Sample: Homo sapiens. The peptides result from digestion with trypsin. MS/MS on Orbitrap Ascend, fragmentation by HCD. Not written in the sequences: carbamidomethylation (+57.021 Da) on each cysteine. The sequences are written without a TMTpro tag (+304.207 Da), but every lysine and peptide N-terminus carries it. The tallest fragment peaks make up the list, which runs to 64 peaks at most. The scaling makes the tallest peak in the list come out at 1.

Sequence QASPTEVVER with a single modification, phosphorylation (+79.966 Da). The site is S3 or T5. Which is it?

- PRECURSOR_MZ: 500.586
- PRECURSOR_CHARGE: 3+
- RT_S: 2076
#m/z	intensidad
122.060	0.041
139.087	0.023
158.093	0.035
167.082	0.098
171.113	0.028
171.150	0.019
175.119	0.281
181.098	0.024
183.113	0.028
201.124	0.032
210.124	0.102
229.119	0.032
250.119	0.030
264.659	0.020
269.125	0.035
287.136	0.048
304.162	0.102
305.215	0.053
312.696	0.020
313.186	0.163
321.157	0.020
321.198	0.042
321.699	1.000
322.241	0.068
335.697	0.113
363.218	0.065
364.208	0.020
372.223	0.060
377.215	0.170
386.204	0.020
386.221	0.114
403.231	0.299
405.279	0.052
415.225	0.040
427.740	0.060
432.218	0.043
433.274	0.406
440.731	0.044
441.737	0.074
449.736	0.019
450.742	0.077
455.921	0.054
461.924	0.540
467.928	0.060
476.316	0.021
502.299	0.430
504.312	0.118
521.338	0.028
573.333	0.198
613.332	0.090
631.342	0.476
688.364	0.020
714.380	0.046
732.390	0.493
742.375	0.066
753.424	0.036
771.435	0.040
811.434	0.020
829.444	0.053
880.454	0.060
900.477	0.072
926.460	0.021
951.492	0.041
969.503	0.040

The signal assigned to y7^2 at 415.225, y6 at 732.390 and y7 at 829.444 is compatible with S3 and not with T5. Site assignment: S3 (QAS[+79.9663]PTEVVER).

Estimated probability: 0.99
Ions assigned:
175.119	y1
304.162	y2
403.231	y3
502.299	y4
631.342	y5
732.390	y6
829.444	y7
415.225	y7^2
433.274	b1
504.312	b2
158.093	y1-17
287.136	y2-17
386.204	y3-17
613.332	y5-18
714.380	y6-18
811.434	y7-18
449.736	y8-98^2
969.503	y9-98
573.333	b3-98
771.435	b5-98
900.477	b6-98
405.279	a1
476.316	a2
467.928	prec-98^3
201.124	internal EV-28
229.119	internal EV
305.215	tag ion